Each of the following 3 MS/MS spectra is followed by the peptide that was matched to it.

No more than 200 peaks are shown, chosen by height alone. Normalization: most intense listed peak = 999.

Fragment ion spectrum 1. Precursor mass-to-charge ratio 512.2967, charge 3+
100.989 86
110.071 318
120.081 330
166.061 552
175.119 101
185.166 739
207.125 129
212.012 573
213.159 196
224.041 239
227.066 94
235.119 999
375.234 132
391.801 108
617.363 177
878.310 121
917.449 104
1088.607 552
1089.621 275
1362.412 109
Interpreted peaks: 110.071 -> immonium H, 120.081 -> immonium F, 175.119 -> y1, 185.166 -> a2, 207.125 -> internal PH-CO, 213.159 -> b2, 235.119 -> internal PH, 375.234 -> y3, 617.363 -> y5, 1088.607 -> y9
Plausible peptides:
1. VLPHPVFQELTVR: 0.90

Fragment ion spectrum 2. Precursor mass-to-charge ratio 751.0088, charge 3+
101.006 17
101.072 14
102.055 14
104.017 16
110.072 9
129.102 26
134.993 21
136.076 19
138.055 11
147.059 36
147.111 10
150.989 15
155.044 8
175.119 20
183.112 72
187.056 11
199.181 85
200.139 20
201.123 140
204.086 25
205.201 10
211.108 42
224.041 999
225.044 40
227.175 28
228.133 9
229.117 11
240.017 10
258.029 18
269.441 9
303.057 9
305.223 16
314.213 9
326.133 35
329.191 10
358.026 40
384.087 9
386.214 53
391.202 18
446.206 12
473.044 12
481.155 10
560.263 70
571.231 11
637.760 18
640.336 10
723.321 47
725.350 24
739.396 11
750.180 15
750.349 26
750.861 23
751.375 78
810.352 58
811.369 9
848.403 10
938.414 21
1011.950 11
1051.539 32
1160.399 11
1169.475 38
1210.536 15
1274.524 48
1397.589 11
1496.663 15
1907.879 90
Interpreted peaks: 101.072 -> immonium Q, 102.055 -> a1, 136.076 -> immonium Y, 175.119 -> y1, 201.123 -> a2, 211.108 -> b2-H2O, 229.117 -> b2, 326.133 -> b3-H2O, 329.191 -> y3, 386.214 -> y4, 560.263 -> y5, 723.321 -> y6, 810.352 -> y7, 848.403 -> y15 2+, 938.414 -> y8, 1011.950 -> y18 2+, 1169.475 -> y10, 1397.589 -> y12, 1496.663 -> y13, 1907.879 -> y17
Plausible peptides:
1. EVDPDAKVEVGC[+71.0371]QSYC[+71.0371]GPGR: 0.90

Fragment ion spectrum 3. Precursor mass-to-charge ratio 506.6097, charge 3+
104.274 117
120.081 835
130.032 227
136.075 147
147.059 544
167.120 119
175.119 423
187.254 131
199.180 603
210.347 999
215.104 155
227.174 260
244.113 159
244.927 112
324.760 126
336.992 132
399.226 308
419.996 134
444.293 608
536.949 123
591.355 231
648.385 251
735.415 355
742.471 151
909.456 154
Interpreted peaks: 120.081 -> immonium F, 175.119 -> y1, 199.180 -> a2, 215.104 -> internal VD, 227.174 -> b2, 399.226 -> internal LVDA, 444.293 -> y4, 591.355 -> y5, 648.385 -> y6, 735.415 -> y7, 909.456 -> y8
Plausible peptides:
1. ILVDAPC[+71.0371]SGFGVIR: 0.90

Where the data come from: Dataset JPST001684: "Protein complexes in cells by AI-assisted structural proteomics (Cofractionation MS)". The sample comes from Bacillus subtilis subsp. subtilis str. 168. Proteins were proteolysed with trypsin. Instrument used: Q Exactive.